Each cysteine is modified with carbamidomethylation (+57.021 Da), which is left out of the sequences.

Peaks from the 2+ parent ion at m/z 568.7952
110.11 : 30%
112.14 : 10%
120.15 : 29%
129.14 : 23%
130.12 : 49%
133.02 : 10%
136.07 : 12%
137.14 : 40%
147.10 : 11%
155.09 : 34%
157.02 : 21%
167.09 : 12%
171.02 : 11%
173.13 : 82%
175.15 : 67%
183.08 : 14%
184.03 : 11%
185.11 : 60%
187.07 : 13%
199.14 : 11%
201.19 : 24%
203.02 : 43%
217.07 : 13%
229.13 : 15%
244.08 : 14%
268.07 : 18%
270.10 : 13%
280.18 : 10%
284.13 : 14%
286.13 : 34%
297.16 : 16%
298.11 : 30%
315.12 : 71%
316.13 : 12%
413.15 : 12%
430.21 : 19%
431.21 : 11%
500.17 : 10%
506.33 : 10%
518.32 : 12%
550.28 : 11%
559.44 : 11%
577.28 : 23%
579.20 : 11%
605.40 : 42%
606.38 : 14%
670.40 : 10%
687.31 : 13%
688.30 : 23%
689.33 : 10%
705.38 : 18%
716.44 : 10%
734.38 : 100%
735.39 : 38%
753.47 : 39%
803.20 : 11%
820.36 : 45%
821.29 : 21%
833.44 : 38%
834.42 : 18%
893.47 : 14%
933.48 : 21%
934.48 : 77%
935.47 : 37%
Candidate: TTTVESSFVR[Label:13C(6)15N(4)], probability 99%
Mods: a heavy SILAC label on R10; Precursor error: +0.9 ppm; Backbone bonds with an ion: 7 of 9; Source protein: Smoothelin (SMTN, P53814); Taxon: Homo sapiens; Measured neutral mass: 1135.576 Da
Peak labels: {"185.11": "y1", "284.13": "y2", "518.32": "y4", "605.40": "y5", "734.38": "y6", "833.44": "y7", "934.48": "y8", "203.02": "b2", "167.09": "y1-H2O", "286.13": "b3-H2O", "688.30": "b7-H2O", "175.15": "a2", "120.15": "immonium F", "606.38": "y5 iso1", "689.33": "b7-H2O iso1", "735.39": "y6 iso1", "834.42": "y7 iso1", "935.47": "y8 iso1"}

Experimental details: organism=Homo sapiens. For these measurements the instrument was Orbitrap Fusion. MS2 resolution: low (0.5 m/z tolerance).